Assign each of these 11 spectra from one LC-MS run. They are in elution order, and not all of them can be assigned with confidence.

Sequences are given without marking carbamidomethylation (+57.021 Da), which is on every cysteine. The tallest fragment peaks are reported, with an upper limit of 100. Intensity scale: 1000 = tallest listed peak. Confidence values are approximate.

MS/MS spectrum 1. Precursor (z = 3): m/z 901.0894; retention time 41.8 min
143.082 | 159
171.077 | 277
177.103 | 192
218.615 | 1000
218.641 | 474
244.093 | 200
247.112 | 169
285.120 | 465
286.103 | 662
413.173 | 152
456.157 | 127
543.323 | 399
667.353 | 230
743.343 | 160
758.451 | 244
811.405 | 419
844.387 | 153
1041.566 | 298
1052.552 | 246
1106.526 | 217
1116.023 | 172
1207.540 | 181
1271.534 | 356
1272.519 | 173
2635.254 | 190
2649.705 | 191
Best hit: unassigned
Measured neutral mass: 2700.246 Da

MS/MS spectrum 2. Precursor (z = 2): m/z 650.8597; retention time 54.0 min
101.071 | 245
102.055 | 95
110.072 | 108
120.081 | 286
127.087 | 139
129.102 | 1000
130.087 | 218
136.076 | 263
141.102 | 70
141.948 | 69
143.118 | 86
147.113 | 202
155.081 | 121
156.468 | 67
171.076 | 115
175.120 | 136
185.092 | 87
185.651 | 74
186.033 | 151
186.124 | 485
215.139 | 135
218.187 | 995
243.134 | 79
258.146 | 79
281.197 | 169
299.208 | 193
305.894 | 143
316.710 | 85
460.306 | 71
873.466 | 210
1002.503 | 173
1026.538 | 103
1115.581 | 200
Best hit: GKLEGLEDALQK
P(correct): 0.90
Theoretical neutral mass: 1299.7034 Da | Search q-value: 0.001 | Measured neutral mass: 1299.705 Da | Order not fixed by the main ion series: G1-K2, G5-L10
Fragment ions: immonium Q (101.071), immonium E (102.055), y1-H2O (129.102), y1-NH3 (130.087), y1 (147.113), b2 (186.124), y2-NH3 (258.146), b3-H2O (281.197), b3 (299.208), y8 (873.466), y9 (1002.503), b10 (1026.538), y10 (1115.581)

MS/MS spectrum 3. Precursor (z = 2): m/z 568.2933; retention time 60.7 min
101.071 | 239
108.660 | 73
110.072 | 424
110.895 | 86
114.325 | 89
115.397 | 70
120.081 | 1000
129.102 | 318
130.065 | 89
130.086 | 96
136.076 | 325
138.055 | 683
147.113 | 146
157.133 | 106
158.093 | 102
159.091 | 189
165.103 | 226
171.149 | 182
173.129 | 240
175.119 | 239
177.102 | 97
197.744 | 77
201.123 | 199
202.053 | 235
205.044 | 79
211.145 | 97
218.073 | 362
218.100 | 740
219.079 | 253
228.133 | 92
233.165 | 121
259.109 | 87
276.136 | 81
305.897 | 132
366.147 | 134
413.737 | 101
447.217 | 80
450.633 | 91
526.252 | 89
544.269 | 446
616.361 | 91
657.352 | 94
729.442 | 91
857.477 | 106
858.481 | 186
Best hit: AM[Oxidation]FILPDQGK
P(correct): 0.99
Theoretical neutral mass: 1134.5743 Da | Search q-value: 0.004 | Measured neutral mass: 1134.572 Da | Order not fixed by the main ion series: A1-M2, D7-G9
Fragment ions: immonium Q (101.071), immonium F (120.081), y1-H2O (129.102), y1-NH3 (130.086), y1 (147.113), b2 (219.079), b3 (366.147), y4 (447.217), y5-H2O (526.252), y5 (544.269), y6 (657.352)

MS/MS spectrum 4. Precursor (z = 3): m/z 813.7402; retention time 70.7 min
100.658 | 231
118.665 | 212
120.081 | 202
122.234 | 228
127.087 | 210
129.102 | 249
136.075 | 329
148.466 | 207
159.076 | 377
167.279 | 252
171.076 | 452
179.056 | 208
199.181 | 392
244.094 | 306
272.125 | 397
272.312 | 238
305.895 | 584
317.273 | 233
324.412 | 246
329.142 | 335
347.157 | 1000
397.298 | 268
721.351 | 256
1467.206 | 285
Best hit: unassigned
Measured neutral mass: 2438.199 Da

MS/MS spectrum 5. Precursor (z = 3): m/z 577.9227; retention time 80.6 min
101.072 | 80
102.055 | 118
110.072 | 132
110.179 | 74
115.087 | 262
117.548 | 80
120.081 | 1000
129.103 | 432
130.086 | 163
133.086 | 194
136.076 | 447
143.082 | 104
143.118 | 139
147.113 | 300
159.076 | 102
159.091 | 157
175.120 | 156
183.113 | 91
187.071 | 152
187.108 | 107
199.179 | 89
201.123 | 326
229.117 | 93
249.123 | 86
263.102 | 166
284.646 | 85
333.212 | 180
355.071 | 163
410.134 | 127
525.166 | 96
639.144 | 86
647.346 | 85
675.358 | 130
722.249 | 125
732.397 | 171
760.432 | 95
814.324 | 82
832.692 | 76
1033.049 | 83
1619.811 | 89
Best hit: AAFDM[Oxidation]FDADGGGDISVK
P(correct): 0.90
Theoretical neutral mass: 1730.7458 Da | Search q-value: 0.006 | Measured neutral mass: 1730.746 Da | Order not fixed by the main ion series: F3-D7, A8-D9, G11-I14, S15-V16
Fragment ions: a2 (115.087), immonium F (120.081), y1-H2O (129.103), y1-NH3 (130.086), b2 (143.082), y1 (147.113), y3 (333.212), int DM[Oxidation]FD (525.166), y7 (675.358), y8 (732.397), b7 (814.324)

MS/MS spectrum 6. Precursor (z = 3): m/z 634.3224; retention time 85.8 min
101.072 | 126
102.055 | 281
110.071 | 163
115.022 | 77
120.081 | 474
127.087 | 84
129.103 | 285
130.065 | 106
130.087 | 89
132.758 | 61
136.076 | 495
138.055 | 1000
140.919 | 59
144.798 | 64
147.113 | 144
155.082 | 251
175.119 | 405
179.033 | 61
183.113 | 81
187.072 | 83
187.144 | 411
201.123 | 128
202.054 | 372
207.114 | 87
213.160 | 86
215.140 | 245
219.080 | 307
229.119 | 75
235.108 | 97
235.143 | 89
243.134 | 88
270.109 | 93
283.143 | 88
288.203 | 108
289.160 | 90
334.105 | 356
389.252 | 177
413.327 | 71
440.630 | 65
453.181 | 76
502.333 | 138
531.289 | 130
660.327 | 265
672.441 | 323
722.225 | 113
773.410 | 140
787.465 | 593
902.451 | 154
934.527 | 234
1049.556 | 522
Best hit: TLAGENQTALEIEELNR
P(correct): 0.90
Theoretical neutral mass: 1899.9538 Da | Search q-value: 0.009 | Measured neutral mass: 1899.945 Da | Order not fixed by the main ion series: T1-L2, A3-L10, E14-L15
Fragment ions: immonium Q (101.072), immonium E (102.055), y1 (175.119), a2 (187.144), b2 (215.140), y2 (289.160), y4 (531.289), y5 (660.327), y6 (773.410), y7 (902.451)

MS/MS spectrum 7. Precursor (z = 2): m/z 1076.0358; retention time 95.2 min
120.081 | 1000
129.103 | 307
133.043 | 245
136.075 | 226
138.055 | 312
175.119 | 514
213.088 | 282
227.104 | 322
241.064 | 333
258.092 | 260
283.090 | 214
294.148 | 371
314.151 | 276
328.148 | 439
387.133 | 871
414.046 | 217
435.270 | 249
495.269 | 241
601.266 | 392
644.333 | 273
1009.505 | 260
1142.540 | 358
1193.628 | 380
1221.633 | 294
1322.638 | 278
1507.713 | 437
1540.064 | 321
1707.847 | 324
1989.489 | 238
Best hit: KSDLEANAEALTQETDFLR
P(correct): 0.90
Theoretical neutral mass: 2150.0491 Da | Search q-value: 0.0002 | Measured neutral mass: 2150.057 Da | Order not fixed by the main ion series: K1-L4, E5-A6, N7-A8, A10-L11, T12-D16, F17-L18
Fragment ions: immonium F (120.081), y1 (175.119), y3 (435.270), b6 (644.333), y8 (1009.505), y10 (1193.628), y11 (1322.638), y13 (1507.713), y15 (1707.847)

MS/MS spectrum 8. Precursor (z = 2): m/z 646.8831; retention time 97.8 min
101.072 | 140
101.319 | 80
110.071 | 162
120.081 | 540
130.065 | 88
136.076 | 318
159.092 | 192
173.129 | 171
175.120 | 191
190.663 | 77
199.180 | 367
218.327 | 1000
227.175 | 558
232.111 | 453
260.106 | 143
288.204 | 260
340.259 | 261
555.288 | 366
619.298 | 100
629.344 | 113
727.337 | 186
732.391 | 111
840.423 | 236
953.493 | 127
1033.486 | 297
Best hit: LLLLIGDPEGPR
P(correct): 0.99
Theoretical neutral mass: 1291.7500 Da | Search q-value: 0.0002 | Measured neutral mass: 1291.752 Da | Order not fixed by the main ion series: G6-D7, P8-P11
Fragment ions: y1 (175.120), a2 (199.180), b2 (227.175), b3 (340.259), y5 (555.288), y7 (727.337), y8 (840.423)

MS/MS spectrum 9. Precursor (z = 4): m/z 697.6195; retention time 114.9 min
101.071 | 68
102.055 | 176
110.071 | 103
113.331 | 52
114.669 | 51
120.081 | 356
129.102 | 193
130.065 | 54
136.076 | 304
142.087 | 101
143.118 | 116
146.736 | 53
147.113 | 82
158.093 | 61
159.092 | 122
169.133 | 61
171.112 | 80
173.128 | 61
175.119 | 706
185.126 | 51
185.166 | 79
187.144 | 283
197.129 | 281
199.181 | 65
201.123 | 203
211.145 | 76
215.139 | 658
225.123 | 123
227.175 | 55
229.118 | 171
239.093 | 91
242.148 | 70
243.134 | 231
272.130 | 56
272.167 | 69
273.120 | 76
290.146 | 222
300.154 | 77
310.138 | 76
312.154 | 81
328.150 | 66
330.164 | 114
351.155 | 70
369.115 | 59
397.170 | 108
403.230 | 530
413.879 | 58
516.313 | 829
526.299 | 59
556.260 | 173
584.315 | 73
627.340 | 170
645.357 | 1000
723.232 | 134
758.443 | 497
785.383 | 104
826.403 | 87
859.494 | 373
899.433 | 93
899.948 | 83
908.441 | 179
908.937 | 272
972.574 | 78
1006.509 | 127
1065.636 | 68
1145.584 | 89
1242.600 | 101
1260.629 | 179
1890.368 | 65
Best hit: ELGDVLQRPHDPETIDLTLELLDR
P(correct): 0.99
Theoretical neutral mass: 2786.4450 Da | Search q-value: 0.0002 | Measured neutral mass: 2786.449 Da | Order not fixed by the main ion series: E1-L2, D4-L6, Q7-D11, P12-D16
Fragment ions: immonium Q (101.071), a1 (102.055), immonium H (110.071), int LG-CO (143.118), y1-NH3 (158.093), int LG (171.112), y1 (175.119), int LL-CO (199.181), int ID-CO (201.123), a2 (215.139), b2-H2O (225.123), int LL (227.175), int ID (229.118), int LQ (242.148), b2 (243.134), y2-H2O (272.130), y2-NH3 (273.120), y2 (290.146), b3 (300.154), int PET-H2O (310.138), int TID-H2O (312.154), int PET (328.150), int TID (330.164), b4-H2O (397.170), y3 (403.230), y4 (516.313), int PETID (556.260), b6 (627.340), y5 (645.357), y6 (758.443), b14-H2O^2+ (785.383), y7 (859.494), b16-H2O^2+ (899.433), b16^2+ (908.441), b16^2+ isotope (908.937), y8 (972.574), b18-H2O^2+ (1006.509), b11 (1260.629)

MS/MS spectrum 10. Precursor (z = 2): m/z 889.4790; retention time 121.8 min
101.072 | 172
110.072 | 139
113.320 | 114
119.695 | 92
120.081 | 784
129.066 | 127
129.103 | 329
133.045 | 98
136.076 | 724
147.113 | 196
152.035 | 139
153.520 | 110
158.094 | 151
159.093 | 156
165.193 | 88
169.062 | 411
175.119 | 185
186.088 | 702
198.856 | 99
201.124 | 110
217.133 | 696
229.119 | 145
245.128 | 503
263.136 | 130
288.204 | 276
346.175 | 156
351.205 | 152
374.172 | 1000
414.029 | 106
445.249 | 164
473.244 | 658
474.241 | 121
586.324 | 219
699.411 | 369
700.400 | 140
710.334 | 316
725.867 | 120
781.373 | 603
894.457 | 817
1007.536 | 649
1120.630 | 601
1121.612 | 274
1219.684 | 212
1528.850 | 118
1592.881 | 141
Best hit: GQPFEVLLIATEEGFK
P(correct): 0.90
Theoretical neutral mass: 1776.9298 Da | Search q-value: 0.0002 | Measured neutral mass: 1776.943 Da | Order not fixed by the main ion series: G1-Q2, P3-E5, T11-E13, G14-F15
Fragment ions: immonium Q (101.072), immonium F (120.081), y1-H2O (129.103), y1 (147.113), a2 (158.094), b2-NH3 (169.062), b2 (186.088), int EV-CO (201.124), int PF-CO (217.133), int EV (229.119), int PF (245.128), y3 (351.205), int PFE (374.172), int PFEVL (586.324), int PFEVLL (699.411), y6 (710.334), y7 (781.373), y8 (894.457), y9 (1007.536), y10 (1120.630), y11 (1219.684), y14 (1592.881)

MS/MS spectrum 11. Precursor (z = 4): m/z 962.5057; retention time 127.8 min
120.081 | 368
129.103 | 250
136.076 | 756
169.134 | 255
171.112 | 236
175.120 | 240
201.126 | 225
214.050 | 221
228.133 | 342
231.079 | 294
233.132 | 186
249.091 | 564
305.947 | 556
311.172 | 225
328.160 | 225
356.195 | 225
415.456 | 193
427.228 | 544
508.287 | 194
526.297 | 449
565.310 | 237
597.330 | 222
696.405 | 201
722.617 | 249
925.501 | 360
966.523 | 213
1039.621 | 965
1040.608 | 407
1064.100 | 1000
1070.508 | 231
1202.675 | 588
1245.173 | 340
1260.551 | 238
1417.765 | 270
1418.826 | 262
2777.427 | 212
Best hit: VAGAGAVGLGGDYDGVTM[Oxidation]LPVGLEDVSKYPDLIAELLR
P(correct): 0.90
Theoretical neutral mass: 3845.9761 Da | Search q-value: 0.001 | Measured neutral mass: 3845.994 Da | Order not fixed by the main ion series: V1-A2, A4-G5, G8-L9, G10-L19, P20-K28, P30-L37
Fragment ions: immonium Y (136.076), b2 (171.112), y1 (175.120), b3 (228.133), int TM[Oxidation]-H2O (231.079), int TM[Oxidation] (249.091), b5 (356.195), b6 (427.228), b7-H2O (508.287), b7 (526.297), b8-H2O (565.310), b9 (696.405), y9 (1039.621), y19^2+ (1064.100), b13-H2O (1070.508), y10 (1202.675)

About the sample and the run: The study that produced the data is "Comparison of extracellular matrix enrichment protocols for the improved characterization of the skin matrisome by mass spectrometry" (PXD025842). Derived from Mus musculus. Experimental condition: material: back skin; extract: enzymatic decellularization (phospholipase A2). Digestion was done with trypsin. Measured on Q Exactive HF.